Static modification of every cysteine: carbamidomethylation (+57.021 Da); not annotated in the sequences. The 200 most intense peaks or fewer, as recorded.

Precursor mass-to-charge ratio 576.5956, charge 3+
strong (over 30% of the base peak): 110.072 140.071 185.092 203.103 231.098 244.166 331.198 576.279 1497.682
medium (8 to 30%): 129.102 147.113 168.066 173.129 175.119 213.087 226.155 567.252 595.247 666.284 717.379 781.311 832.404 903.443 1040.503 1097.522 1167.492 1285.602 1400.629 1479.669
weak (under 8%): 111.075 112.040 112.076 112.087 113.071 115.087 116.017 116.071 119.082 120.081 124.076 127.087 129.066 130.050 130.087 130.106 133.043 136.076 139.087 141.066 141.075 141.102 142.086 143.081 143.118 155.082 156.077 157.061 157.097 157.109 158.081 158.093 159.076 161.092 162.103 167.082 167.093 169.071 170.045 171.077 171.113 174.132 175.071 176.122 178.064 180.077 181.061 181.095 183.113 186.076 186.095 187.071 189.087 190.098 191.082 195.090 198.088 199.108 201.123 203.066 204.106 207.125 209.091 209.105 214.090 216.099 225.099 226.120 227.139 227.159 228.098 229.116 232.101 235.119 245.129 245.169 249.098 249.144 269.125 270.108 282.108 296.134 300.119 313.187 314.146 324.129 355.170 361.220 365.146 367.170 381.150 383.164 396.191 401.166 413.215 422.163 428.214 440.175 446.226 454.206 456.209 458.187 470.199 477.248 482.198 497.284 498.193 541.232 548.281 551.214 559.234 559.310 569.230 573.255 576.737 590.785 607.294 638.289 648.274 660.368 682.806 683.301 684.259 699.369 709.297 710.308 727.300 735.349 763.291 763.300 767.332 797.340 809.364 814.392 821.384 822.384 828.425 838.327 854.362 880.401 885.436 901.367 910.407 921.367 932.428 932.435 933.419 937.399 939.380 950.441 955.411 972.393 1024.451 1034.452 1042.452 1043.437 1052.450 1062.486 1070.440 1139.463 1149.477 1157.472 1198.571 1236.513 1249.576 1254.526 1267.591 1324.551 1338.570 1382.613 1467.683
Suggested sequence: TEPDSTGHAN[Deamidated]GTIDSPK (99%)
Formula: C70H110N20O31
Theoretical neutral mass: 1726.7646 Da
Error: +0.2 ppm
Matched intensity: 59%
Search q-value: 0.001
Measured neutral mass: 1726.765 Da
Order taken from the database: T1-E2, G11-T12
Marked peaks: 110.072 (Imm-H), 111.075 (Imm-H iso1), 129.102 (y1-H2O+), 130.087 (y1-NH3+), 130.106 (y1-H2O+ iso1), 141.066 (TG-H2O internal), 147.113 (y1+), 157.097 (y3-H2O++), 159.076 (TG internal), 161.092 (ST-CO internal), 167.082 (SP-H2O internal), 167.093 (GH-CO internal), 171.077 (ST-H2O internal), 175.071 (DS-CO internal), 185.092 (SP internal), 186.095 (SP internal iso1), 187.071 (AN[Deamidated] internal), 189.087 (ST internal), 195.090 (GH internal), 203.066 (DS internal), 203.103 (a2+), 204.106 (a2+ iso1), 209.105 (HA internal), 213.087 (b2-H2O+), 214.090 (b2-H2O+ iso1), 226.155 (y2-H2O+), 227.139 (y2-NH3+), 227.159 (y2-H2O+ iso1), 231.098 (b2+), 232.101 (b2+ iso1), 244.166 (y2+), 245.169 (y2+ iso1), 282.108 (PDS-H2O internal), 296.134 (TGH internal), 300.119 (PDS internal), 313.187 (y3-H2O+), 324.129 (HAN[Deamidated] internal), 331.198 (y3+), 367.170 (TGHA internal), 381.150 (GHAN[Deamidated] internal), 401.166 (PDST internal), 428.214 (y4-H2O+), 446.226 (y4+), 458.187 (PDSTG internal), 559.310 (y5+), 590.785 (y12-H2O++), 595.247 (PDSTGH internal), 699.369 (y7-H2O+), 717.379 (y7+), 814.392 (y8-H2O+), 832.404 (y8+), 885.436 (y9-H2O+), 903.443 (y9+), 1040.503 (y10+), 1097.522 (y11+), 1198.571 (y12+), 1267.591 (y13-H2O+), 1285.602 (y13+), 1382.613 (y14-H2O+), 1400.629 (y14+), 1479.669 (y15-H2O+), 1497.682 (y15+)

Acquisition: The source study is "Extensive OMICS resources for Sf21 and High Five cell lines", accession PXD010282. Species listed for the study: Spodoptera frugiperda and Trichoplusia ni. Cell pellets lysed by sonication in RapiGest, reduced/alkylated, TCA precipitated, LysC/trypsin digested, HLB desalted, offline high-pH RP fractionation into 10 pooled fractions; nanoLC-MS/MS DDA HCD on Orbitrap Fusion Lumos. The sample: strain: Sf21; material: cells; extract: tryptic peptides, high pH reversed-phase prefractionated; method: MaxQuant Andromeda peak list, HCD FTMS. Proteolysis: trypsin. Processing: isotope clusters collapsed and converted to charge 1; other peaks left as measured.